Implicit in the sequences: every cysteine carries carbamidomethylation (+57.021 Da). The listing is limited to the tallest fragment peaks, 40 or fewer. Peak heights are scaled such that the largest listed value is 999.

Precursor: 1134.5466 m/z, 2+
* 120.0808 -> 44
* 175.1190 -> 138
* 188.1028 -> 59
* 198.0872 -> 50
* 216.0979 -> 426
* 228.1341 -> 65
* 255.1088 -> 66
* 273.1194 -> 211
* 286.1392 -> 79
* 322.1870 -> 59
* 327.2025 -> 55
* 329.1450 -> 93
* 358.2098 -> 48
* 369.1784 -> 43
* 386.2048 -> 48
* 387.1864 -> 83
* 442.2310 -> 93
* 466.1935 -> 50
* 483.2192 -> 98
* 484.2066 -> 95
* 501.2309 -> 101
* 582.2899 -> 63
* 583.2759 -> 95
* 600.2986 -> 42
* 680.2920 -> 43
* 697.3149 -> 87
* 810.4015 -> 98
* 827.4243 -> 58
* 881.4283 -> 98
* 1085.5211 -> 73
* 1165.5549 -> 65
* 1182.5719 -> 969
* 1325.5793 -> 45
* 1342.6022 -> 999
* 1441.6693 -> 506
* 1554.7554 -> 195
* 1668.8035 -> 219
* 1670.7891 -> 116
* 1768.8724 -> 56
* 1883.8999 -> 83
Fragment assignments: 120.0808 = imm F, 175.1190 = y1+, 188.1028 = a2+, 198.0872 = b2-H2O+, 216.0979 = b2+, 228.1341 = int(NL), 255.1088 = b3-H2O+, 273.1194 = b3+, 286.1392 = int(GID), 322.1870 = y2+, 327.2025 = int(VNL), 329.1450 = int(DVN), 358.2098 = a4+, 369.1784 = b4-NH3+, 386.2048 = b4+, 387.1864 = int(TGID), 442.2310 = int(IDVN), 483.2192 = b5-H2O+, 484.2066 = b5-NH3+, 501.2309 = b5+, 582.2899 = b6-H2O+, 583.2759 = b6-NH3+, 600.2986 = b6+, 697.3149 = b7-NH3+, 810.4015 = b8-NH3+, 827.4243 = b8+, 881.4283 = y7+, 1085.5211 = y9+, 1182.5719 = y10+, 1325.5793 = y11-NH3+, 1342.6022 = y11+, 1441.6693 = y12+, 1554.7554 = y13+, 1668.8035 = y14+
Assignment: NTGIDVNLVCPGFCATNLFR, probability 99%
Calculated mass: 2267.0827 Da | Precursor mass error: -1.8 ppm | Intensity explained: 93% | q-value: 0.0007 | Observed mass: 2267.079 Da

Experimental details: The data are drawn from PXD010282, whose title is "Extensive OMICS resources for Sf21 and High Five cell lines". Organisms in this study: Spodoptera frugiperda and Trichoplusia ni. Sample conditions: strain: Sf21; material: cells; extract: tryptic peptides, high pH reversed-phase prefractionated; method: MaxQuant Andromeda peak list, HCD FTMS. The enzyme used for digestion was trypsin. Fragments with a clear isotope pattern were recalculated as singly charged ions.